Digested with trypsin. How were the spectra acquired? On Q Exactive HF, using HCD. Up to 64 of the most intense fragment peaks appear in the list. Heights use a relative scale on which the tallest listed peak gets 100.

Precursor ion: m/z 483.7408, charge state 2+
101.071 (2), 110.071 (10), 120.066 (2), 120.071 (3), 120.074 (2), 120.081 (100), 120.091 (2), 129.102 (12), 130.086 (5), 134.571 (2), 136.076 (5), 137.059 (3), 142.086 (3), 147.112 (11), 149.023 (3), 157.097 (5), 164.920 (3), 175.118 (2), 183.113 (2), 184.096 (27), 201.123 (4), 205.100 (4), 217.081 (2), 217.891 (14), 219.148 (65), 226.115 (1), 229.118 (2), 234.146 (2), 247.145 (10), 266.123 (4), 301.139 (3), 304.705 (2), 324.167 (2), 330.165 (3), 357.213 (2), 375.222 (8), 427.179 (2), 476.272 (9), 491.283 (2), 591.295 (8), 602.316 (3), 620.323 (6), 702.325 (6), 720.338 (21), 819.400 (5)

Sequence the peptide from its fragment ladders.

Precursor (2+) at m/z 483.7408: neutral mass 965.467 Da.

y ions, from the C-terminus, starting at water plus a proton (19.018):
y1 147.112: +128.094 = K
y(n) 375.222: +228.110 = a gap, perhaps D + L/I, or E + V, or M + P
y(n) 476.272: +101.050 = T
y(n) 591.295: +115.023 = D
y(n) 720.338: +129.043 = E
y(n) 819.400: +99.062 = V
Gap between the last y ion and the whole peptide (MH+): 147.07 = F

The steps fix FVEDT<228.110>K, where a mass stands for residues that they leave open.

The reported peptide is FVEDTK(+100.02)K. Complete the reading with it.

228.110 = K(+100.02) (calculated 228.111)
The peptide's calculated mass is 965.471 Da.

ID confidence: 0.99
Fragment matches:
imm. F 120.08
a2 219.15
y5 720.34
y1-H2O 129.10
y1 147.11
b2 247.15
y3 476.27
y2 375.22
y4 591.30
y5-H2O 702.33
y1-NH3 130.09
y6 819.40
VE-CO internal 201.12
TK(+100.02) internal 330.17
DT internal 217.08
VE internal 229.12
y2-H2O 357.21